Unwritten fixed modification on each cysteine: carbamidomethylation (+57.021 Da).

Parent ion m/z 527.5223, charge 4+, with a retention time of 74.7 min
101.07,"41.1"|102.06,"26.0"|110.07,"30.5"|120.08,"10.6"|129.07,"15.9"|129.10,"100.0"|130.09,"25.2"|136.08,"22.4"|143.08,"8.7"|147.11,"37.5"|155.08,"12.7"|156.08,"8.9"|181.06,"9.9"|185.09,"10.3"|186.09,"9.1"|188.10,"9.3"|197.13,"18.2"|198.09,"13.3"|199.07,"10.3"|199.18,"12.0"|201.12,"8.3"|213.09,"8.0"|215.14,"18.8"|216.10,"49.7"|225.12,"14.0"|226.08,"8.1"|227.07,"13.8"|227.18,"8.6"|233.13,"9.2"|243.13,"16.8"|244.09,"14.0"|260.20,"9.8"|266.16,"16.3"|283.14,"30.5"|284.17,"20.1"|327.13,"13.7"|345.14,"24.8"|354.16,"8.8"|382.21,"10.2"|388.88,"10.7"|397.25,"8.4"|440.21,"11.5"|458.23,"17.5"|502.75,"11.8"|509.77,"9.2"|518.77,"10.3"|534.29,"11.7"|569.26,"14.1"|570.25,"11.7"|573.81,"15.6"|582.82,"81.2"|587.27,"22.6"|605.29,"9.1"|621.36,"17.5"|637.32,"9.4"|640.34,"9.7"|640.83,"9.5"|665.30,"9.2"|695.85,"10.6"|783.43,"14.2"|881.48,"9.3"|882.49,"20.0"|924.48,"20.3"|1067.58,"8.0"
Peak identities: [(147.11, "y1"), (284.17, "y2"), (397.25, "y3"), (783.43, "y6"), (882.49, "y7"), (1067.58, "y9"), (534.29, "y9++"), (582.82, "y10++"), (388.88, "y10+++"), (640.34, "y11++"), (216.10, "b2"), (345.14, "b3"), (458.23, "b4"), (587.27, "b5"), (129.10, "y1-H2O"), (130.09, "y1-NH3"), (266.16, "y2-H2O"), (573.81, "y10-H2O++"), (695.85, "y12-NH3++"), (198.09, "b2-H2O"), (199.07, "b2-NH3"), (327.13, "b3-H2O"), (440.21, "b4-H2O"), (569.26, "b5-H2O"), (188.10, "a2"), (155.08, "internal-PG"), (185.09, "internal-DP-CO"), (186.09, "internal-GQ"), (213.09, "internal-DP"), (215.14, "internal-EL-CO"), (225.12, "internal-EL-H2O"), (243.13, "internal-EL"), (244.09, "internal-QD"), (283.14, "internal-PGQ"), (382.21, "internal-PGQV"), (101.07, "imm(Q)"), (102.06, "imm(E)"), (110.07, "imm(H)")]
Suggested sequence: NTELELQDPGQVEKEIHK (confidence 0.99)
Mods: none; Chemical formula: C90H147N25O33; Calculated mass: 2106.0593 Da; Precursor error: +0.4 ppm; Explained intensity: 73%; Cleavages seen: 12 of 17; Protein: Interferon-induced GTP-binding protein Mx2 (MX2, P20592); Residues: 175-192; Observed mass: 2106.060 Da; Order not fixed by the main ion series: N1-T2, L6-Q7, G10-Q11, E13-E15

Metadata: Taxon: Homo sapiens. Sample details: material: peripheral blood mononuclear cells; treatment: inflammatory stimulation plus dexamethasone; extract: nuclear proteins; method: Q Exactive LC-MS/MS. For digestion, trypsin was used. Dissociation method: HCD.